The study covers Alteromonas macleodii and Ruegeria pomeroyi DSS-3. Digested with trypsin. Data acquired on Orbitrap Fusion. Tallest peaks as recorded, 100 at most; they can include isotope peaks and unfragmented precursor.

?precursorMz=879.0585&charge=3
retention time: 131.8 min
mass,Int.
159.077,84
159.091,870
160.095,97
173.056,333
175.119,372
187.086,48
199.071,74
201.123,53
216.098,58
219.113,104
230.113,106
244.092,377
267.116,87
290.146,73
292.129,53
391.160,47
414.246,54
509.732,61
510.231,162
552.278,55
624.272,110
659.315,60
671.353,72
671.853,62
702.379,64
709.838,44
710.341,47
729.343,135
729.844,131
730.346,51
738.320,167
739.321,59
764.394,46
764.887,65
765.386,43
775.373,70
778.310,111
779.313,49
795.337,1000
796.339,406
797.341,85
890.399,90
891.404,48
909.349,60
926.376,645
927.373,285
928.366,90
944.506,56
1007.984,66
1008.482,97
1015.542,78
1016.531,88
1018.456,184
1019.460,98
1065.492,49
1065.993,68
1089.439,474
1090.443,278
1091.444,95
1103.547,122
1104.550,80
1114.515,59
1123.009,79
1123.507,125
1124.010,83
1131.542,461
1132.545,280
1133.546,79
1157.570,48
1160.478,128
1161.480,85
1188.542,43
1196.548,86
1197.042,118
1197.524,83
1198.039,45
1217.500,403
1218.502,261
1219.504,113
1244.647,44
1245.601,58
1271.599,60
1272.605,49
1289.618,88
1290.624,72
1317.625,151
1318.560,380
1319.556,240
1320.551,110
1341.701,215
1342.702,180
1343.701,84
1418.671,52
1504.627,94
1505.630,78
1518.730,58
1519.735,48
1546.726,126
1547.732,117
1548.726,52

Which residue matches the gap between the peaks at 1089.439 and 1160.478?
Delta = 71.039; match: alanine (A) (residue mass 71.037).

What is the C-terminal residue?
R, that is, arginine.

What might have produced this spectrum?
#1 DGAFDDLRQLWTGAYMGNNGYDR (confident, 99%)

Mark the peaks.
y7 at 795.34; imm W at 159.09; y8 at 926.38; y9 at 1089.44; b10 at 1131.54; y7 isotope at 796.34; y11 at 1217.50; b3 at 244.09; y1 at 175.12; b2 at 173.06; y8 isotope at 927.37; b10 isotope at 1132.55; y9 isotope at 1090.44; y11 isotope at 1218.50; b9 at 1018.46; y6 at 738.32; y4 at 510.23; b11 at 1317.63; b13-H2O++ at 729.34; b13-H2O++ isotope at 729.84; y10 at 1160.48; b14 at 1546.73; y19++ isotope at 1123.51; a10 at 1103.55; y20++ isotope at 1197.04; b14 isotope at 1547.73; y11 2nd isotope at 1219.50; y7-NH3 at 778.31; y5 at 624.27; int(TGA) at 230.11; int(AF) at 219.11; b9 isotope at 1019.46; y17++ isotope at 1008.48; imm W isotope at 160.10; y9 2nd isotope at 1091.44; y13 at 1504.63; b8 at 890.40; y20++ at 1196.55; y10 isotope at 1161.48; y7 2nd isotope at 797.34; int(TG) at 159.08; y19++ 2nd isotope at 1124.01; a10 isotope at 1104.55; b10 2nd isotope at 1133.55; y19++ at 1123.01; y13 isotope at 1505.63; y2 at 290.15; y18++ isotope at 1065.99; y17++ at 1007.98; b9++ at 509.73; b11++ at 659.32; y8-NH3 at 909.35; y6 isotope at 739.32; b10-NH3 at 1114.52; a3 at 216.10; a14 at 1518.73; int(GAY) at 292.13; b12 at 1418.67; b14 2nd isotope at 1548.73; b13-H2O++ 2nd isotope at 730.35; y7-NH3 isotope at 779.31; y18++ at 1065.49; b8 isotope at 891.40; a14 isotope at 1519.74; b12++ isotope at 710.34; b4 at 391.16; b12++ at 709.84

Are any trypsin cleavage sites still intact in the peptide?
1: after R8.

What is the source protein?
NADH-dependent flavin oxidoreductase, Oye family (SPO2615, Q5LQ81, Ruegeria pomeroyi), residues 274 to 296.